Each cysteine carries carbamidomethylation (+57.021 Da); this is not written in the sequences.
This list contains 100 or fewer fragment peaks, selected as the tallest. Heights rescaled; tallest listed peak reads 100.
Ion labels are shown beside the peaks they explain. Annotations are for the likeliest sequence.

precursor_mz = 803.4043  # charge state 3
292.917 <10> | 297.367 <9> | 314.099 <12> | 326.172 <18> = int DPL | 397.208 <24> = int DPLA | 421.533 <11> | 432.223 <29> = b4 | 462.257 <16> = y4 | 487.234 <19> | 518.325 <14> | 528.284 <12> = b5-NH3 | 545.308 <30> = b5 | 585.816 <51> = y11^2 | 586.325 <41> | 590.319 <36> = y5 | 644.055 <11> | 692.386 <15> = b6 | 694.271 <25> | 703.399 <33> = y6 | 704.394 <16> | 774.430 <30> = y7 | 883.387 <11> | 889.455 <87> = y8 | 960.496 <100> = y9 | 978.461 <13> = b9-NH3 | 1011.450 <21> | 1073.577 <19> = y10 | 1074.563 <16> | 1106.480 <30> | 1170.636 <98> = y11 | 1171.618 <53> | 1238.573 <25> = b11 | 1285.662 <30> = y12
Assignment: NIFGIFSESQDPLADALQDSIK
Probability correct: 0.50
Other candidates: NLFGIFSESQDPLADALQDSIK, probability 0.50
Precursor neutral mass: 2407.191 Da

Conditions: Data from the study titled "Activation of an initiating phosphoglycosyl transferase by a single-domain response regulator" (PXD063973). The sample comes from Myxococcus xanthus DK 1622. The study asks how the phosphorylated single-domain response regulator EpsW activates exopolysaccharide biosynthesis in Myxococcus xanthus. It compares whole-cell proteomes of an epsW deletion mutant and wild type, and uses MiniTurbo proximity labelling (mTurbo-EpsW versus an sfGFP-mTurbo control) in wild type, difE and difD difG mutant backgrounds to find EpsW interaction partners. Conditions of this sample: strain: DK1622 background; material: cells. Digestion was done with trypsin. The mass spectrometer used was Orbitrap Exploris 480, with HCD as the fragmentation method.